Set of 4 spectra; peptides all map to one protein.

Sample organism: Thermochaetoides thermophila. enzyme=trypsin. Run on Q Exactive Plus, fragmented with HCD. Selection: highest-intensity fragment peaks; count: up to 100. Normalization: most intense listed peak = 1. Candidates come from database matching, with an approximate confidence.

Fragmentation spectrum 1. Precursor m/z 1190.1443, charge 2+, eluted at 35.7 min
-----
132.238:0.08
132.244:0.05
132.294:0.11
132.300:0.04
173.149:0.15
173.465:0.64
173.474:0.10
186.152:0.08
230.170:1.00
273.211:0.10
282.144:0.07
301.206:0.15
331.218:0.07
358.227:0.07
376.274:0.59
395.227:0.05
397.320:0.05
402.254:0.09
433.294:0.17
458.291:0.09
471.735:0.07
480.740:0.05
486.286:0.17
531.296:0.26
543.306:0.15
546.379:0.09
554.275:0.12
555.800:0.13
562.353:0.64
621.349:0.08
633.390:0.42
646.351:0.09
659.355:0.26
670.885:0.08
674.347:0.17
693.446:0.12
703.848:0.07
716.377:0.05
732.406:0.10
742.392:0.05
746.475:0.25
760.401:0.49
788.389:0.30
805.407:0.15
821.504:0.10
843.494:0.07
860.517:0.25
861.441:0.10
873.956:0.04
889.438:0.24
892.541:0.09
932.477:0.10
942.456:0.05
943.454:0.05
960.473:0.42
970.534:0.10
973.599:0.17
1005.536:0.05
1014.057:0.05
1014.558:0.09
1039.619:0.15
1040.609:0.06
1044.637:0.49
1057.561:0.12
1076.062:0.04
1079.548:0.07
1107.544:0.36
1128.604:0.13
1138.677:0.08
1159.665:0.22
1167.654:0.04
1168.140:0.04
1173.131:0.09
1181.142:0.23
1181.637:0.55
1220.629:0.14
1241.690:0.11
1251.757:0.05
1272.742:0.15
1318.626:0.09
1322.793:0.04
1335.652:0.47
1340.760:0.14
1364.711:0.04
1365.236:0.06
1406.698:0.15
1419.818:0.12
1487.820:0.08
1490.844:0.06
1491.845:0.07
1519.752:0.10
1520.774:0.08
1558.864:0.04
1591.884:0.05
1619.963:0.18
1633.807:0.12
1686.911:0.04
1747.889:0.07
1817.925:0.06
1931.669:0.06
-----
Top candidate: [+229.1629]-AGQGMNTAFLDALNLAWK[+229.1629], 99%
Peak identities:
tag ion	230.17
y2	562.35
y1	376.27
parent-NH3²⁺	1181.64
y7	1044.64
b11	1335.65
b8	960.47
y3	633.39
b9	1107.54
b6	788.39
y4	746.48
y5	860.52
b7	889.44
parent-H2O²⁺	1181.14
y8	1159.67
y6	973.60
b5	674.35
b3	486.29
b12	1406.70
b1	301.21
y9	1272.74
b4	543.31
b10	1220.63
y10	1419.82
b14	1633.81
a8	932.48
a1	273.21
a7	861.44
a5	646.35
b11-NH3	1318.63
a3	458.29
a9	1079.55
y11+i	1491.85
b2	358.23
y5-NH3	843.49
b16	1817.93
y11	1490.84
y12	1591.88
b8-NH3	943.45
b8-H2O	942.46

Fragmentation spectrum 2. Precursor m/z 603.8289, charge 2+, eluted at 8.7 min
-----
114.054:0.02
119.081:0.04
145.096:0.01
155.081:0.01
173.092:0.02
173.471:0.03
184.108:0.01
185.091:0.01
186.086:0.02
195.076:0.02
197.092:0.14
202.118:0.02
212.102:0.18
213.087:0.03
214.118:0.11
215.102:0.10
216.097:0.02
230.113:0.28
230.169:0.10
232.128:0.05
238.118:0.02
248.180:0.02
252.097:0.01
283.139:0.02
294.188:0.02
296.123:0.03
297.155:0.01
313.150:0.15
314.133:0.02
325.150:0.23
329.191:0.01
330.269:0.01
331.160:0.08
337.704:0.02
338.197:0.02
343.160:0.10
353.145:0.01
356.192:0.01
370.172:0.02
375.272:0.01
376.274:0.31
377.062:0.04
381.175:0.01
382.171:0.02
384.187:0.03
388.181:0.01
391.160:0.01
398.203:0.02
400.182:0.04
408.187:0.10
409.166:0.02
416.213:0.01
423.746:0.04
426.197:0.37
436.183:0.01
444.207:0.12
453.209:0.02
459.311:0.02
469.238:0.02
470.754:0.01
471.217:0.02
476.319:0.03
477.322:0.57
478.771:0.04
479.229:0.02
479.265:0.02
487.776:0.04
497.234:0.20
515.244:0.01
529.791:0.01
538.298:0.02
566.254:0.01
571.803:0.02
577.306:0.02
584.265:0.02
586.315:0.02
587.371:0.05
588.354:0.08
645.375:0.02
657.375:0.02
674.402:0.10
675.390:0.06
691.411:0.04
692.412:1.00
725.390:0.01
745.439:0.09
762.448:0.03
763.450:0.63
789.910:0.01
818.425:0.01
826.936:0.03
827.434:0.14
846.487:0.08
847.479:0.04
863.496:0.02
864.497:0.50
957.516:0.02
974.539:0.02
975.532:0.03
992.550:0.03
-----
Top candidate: [+42.0106]-ATQTASQTK[+229.1629], 99%
Peak identities:
y4	692.41
y5	763.45
y2	477.32
y6	864.50
b4-H2O	426.20
y1	376.27
internal TQ	230.11
b3-H2O	325.15
b5-H2O	497.23
internal TQ-H2O	212.10
internal TQT-H2O	313.15
b2-H2O	197.09
b4	444.21
b3	343.16
tag ion	230.17
b2	215.10
y4-H2O	674.40
y5-H2O	745.44
internal TQT	331.16
y6-H2O	846.49
y3-NH3	588.35
y4-NH3	675.39
y3-H2O	587.37
y7-H2O²⁺	487.78
y6-H2O²⁺	423.75
y7	992.55
y7-NH3	975.53
y8-H2O²⁺	538.30
y2-H2O	459.31
b1	114.05
internal TA	173.09
internal TQ-CO	202.12
y4-H2O²⁺	337.70
y7-H2O	974.54
y4-NH3²⁺	338.20
internal SQ	216.10
b6-H2O	584.27
internal TA-H2O	155.08
b5	515.24
internal QTAS	388.18
internal TA-CO	145.10
a4	416.21

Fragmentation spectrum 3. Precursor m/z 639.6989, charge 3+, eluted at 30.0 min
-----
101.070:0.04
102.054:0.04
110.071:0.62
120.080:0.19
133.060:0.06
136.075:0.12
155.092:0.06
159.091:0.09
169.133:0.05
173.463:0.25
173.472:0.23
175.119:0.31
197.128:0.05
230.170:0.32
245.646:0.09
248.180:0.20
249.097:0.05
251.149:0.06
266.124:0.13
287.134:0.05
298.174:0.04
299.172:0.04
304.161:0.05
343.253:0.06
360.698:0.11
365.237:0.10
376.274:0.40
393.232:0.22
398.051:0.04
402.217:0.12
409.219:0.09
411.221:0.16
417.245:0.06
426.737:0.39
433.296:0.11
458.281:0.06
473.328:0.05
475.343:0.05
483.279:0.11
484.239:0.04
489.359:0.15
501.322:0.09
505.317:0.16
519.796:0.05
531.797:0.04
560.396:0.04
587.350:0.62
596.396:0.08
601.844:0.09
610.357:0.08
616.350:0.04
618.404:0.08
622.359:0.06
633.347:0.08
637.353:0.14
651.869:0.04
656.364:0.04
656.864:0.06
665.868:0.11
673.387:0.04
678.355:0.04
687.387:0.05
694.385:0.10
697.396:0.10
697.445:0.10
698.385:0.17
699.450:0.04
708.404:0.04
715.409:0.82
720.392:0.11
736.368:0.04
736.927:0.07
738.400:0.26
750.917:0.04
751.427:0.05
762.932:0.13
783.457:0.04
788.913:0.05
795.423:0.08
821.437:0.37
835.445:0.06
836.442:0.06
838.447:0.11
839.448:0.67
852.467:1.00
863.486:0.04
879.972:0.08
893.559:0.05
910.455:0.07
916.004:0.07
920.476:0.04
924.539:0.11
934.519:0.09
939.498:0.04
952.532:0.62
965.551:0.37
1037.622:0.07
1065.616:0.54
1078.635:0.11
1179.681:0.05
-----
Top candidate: [+229.1629]-YPFTTLLHQGLIER, 99%
Peak identities:
y7	852.47
y6	715.41
b5	839.45
imm H	110.07
b6	952.53
y5	587.35
b7	1065.62
y7²⁺	426.74
b5-H2O	821.44
y8	965.55
tag ion	230.17
y1	175.12
b4	738.40
b1	393.23
imm F	120.08
y6-NH3	698.39
b3	637.35
y13²⁺	762.93
internal HQ	266.12
imm Y	136.08
y9	1078.64
b9²⁺	665.87
y8²⁺	483.28
b4-H2O	720.39
a6	924.54
a1	365.24
b10²⁺	694.39
y6-H2O	697.40
b6-H2O	934.52
b8²⁺	601.84
a7	1037.62
internal LH	251.15
y3	417.25
b9-H2O²⁺	656.86
y7-NH3	835.45
y10	1179.68
y2	304.16
y2-NH3	287.13
b11²⁺	750.92
internal QGL	299.17
internal PFTTLL	673.39
imm E	102.05
imm Q	101.07

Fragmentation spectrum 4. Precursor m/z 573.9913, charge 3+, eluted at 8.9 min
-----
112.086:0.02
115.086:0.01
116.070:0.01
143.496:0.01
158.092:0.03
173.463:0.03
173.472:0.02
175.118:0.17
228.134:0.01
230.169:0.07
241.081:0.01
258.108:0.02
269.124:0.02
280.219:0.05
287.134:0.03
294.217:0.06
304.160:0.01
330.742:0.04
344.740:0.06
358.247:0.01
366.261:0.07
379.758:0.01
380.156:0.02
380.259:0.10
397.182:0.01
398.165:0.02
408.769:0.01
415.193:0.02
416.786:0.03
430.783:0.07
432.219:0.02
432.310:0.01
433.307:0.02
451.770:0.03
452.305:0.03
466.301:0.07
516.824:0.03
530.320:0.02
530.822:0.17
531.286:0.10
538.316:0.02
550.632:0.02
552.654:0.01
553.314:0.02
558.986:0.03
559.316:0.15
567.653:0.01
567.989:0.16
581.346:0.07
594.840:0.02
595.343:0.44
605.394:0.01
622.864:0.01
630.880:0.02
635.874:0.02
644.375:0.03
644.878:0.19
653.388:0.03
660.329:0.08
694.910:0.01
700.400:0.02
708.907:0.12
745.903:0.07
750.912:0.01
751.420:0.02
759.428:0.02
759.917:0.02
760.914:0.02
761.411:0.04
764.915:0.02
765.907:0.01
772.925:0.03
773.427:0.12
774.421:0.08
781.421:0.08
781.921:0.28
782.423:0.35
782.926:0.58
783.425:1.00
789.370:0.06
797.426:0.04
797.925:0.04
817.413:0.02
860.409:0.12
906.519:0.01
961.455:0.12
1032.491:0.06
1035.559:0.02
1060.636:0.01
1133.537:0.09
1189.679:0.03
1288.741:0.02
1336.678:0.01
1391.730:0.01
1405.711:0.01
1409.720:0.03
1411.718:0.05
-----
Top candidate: [+229.1629]-K[+229.1629]TATAEEVQER, 99%
Peak identities:
b7²⁺	595.34
b8²⁺	644.88
y1	175.12
b6²⁺	530.82
parent-H2O³⁺	567.99
y8	961.46
y7	860.41
b10²⁺	773.43
b9²⁺	708.91
b3²⁺	380.26
y4	531.29
y10	1133.54
y5	660.33
tag ion	230.17
b4²⁺	430.78
b5²⁺	466.30
y9	1032.49
y6	789.37
b2²⁺	344.74
b1²⁺	294.22
b7	1189.68
y1-NH3	158.09
y2-NH3	287.13
b8	1288.74
y3	432.22
b8-H2O²⁺	635.87
imm R-NH3	112.09
b10-NH3²⁺	764.92
y3-NH3	415.19
b6	1060.64
y2	304.16

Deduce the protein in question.
Phenol 2-monooxygenase-like protein (CTHT_0016100, G0S261, Chaetomium thermophilum).

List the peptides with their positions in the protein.
ATQTASQTK (2-10), YPFTTLLHQGLIER (118-131), KTATAEEVQER (268-278), AGQGMNTAFLDALNLAWK (329-346).

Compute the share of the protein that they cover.
Residue count: 52 covered of 651 total (8%).